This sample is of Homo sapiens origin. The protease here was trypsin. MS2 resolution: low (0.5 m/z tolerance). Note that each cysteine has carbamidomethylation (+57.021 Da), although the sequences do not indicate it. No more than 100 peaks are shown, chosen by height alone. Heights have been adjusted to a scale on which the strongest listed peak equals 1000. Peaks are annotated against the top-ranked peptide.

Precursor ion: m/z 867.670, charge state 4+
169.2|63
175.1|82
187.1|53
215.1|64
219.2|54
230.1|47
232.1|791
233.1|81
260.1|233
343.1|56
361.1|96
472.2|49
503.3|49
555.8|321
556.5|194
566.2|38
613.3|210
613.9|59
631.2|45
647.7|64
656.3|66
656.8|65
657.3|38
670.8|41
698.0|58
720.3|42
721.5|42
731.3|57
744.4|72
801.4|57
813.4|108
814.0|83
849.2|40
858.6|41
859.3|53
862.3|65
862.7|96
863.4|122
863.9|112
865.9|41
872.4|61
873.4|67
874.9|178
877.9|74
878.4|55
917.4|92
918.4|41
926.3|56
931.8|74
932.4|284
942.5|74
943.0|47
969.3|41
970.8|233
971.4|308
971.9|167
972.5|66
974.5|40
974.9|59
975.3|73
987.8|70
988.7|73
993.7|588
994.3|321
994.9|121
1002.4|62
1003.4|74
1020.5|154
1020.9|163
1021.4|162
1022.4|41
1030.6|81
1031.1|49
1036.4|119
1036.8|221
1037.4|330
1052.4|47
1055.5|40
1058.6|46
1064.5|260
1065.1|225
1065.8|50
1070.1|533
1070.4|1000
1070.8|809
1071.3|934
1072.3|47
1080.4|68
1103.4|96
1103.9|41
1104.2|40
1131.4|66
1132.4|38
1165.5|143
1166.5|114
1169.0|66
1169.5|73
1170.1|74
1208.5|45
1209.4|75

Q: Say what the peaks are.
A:
mz,ion
232.1,a(2)
993.7,y(26)^3
1070.1,y(18)^2
555.8,y(9)^2
971.4,y(16)^2
1064.5,b(19)^2
260.1,b(2)
1036.8,y(27)^3
613.3,y(10)^2
1020.9,y(17)^2
863.4,precursor-H2O^4
813.4,y(13)^2
1103.4,y(29)^3 or a(10)
361.1,b(3)
175.1,y(1)
942.5,y(15)^2
1003.4,b(9)
1131.4,b(10)
343.1,b(3)-H2O
472.2,b(4)-H2O
1132.4,b(10) iso1

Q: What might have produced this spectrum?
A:
- CVTEGQGDRQPTVVGEEWVDDHSRETVILR: 99%

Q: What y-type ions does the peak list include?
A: y1, y9, y10, y13, y15, y16, y17, y18, y26 and y27.

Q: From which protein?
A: Cornulin (CRNN, Q9UBG3), residues 425 to 454.

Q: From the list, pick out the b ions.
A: b2, b3, b9, b10 and b19.

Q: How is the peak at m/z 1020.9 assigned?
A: m/z 1020.9 is assigned as y(17)^2, that is, the last 17 residues (VGEEWVDDHSRETVILR), charge 2+.